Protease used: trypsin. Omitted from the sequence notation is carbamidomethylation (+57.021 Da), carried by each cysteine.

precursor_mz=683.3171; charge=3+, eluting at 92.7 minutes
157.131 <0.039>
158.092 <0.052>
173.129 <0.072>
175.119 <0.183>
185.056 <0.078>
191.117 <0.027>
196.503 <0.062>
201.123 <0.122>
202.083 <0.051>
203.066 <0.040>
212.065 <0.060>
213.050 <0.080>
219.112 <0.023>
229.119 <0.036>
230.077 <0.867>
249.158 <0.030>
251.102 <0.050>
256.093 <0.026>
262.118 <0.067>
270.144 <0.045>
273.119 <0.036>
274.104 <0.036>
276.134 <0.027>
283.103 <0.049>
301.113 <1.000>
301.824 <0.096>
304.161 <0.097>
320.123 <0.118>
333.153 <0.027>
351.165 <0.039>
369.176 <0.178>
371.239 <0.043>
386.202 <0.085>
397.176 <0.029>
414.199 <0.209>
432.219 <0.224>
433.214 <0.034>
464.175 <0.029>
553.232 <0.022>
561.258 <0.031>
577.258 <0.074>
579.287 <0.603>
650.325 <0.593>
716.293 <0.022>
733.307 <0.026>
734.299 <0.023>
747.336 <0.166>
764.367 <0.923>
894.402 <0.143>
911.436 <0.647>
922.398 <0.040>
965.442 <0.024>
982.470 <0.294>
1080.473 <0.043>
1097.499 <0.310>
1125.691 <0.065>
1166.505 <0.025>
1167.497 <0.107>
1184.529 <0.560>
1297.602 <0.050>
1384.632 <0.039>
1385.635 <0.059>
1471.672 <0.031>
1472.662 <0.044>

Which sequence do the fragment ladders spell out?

The precursor ion (m/z 683.3171, charge 3+) has a neutral mass of 2046.929 Da.

Reading the y ions from the C-terminus, with water plus a proton (19.018) as the start:
y1 175.119: +156.101 = R
y2 304.161: +129.042 = E
y3 432.219: +128.058 = Q
y4 579.287: +147.068 = F
y5 650.325: +71.038 = A
y6 764.367: +114.042 = N
y7 911.436: +147.069 = F
y8 982.470: +71.034 = A
y9 1097.499: +115.029 = D
y10 1184.529: +87.030 = S
y11 1297.602: +113.073 = L/I
y13 1471.672: +174.070 = perhaps S + S
Remainder from the last y ion to MH+: 576.26 = a gap that this step does not resolve

b series, read from the N-terminus, starting from a proton (1.007):
b2 230.077: +229.070 = tentatively D + N, order unknown
b3 301.113: +71.036 = A
b4 414.199: +113.086 = L/I
b5 577.258: +163.059 = Y

Putting the steps together: <gap 229.070>ALY<gap 174.070>LSDAFNAFQER. This is not a full sequence. Any L could be I.

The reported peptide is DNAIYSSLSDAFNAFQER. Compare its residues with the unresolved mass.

229.070 Da is DN, whose residues add up to 229.070.
174.070 Da is SS, whose residues add up to 174.064.
Whole peptide: calculated 2046.928 Da, measured 2046.929.

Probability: 99%
Ion assignments: y1-NH3 at 158.092; internal-SL-CO at 173.129; y1 at 175.119; internal-SD-H2O at 185.056; internal-AF-CO at 191.117; internal-SL at 201.123; a2 at 202.083; internal-SD at 203.066; b2-H2O at 212.065; b2-NH3 at 213.050; internal-AF at 219.112; b2 at 230.077; internal-YS at 251.102; internal-SDA-H2O at 256.093; internal-FN at 262.118; a3 at 273.119; internal-SDA at 274.104; internal-FQ at 276.134; b3-H2O at 283.103; b3 at 301.113; y2 at 304.161; internal-AFN at 333.153; a4 at 386.202; b4 at 414.199; y3 at 432.219; b5 at 577.258; y4 at 579.287; y5 at 650.325; b7-H2O at 733.307; b7-NH3 at 734.299; y6-NH3 at 747.336; y6 at 764.367; y7-NH3 at 894.402; y7 at 911.436; y8-NH3 at 965.442; y8 at 982.470; y9-NH3 at 1080.473; y9 at 1097.499; y10-NH3 at 1167.497; y10 at 1184.529; y11 at 1297.602; y13 at 1471.672